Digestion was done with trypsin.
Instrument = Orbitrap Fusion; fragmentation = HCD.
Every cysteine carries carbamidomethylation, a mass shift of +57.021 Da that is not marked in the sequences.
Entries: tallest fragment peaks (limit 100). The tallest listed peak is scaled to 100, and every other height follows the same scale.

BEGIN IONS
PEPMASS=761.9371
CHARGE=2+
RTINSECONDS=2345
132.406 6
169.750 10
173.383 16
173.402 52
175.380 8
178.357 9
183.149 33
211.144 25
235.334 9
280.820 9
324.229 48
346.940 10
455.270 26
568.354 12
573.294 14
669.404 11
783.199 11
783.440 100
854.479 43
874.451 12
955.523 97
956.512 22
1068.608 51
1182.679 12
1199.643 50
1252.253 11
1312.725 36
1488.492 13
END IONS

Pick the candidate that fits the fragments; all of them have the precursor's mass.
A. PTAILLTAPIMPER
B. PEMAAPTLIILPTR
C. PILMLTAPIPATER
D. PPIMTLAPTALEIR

C, which is PILMLTAPIPATER. Count of matched b and y ions: 0 for A, 0 for B, 12 for C and 0 for D.

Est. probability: 99%
Assigned peaks:
y5	573.29
y7	783.44
y8	854.48
y9	955.52
y10	1068.61
y11	1199.64
y12	1312.73
b2	211.14
b3	324.23
b4	455.27
b5	568.35
b6	669.40
a2	183.15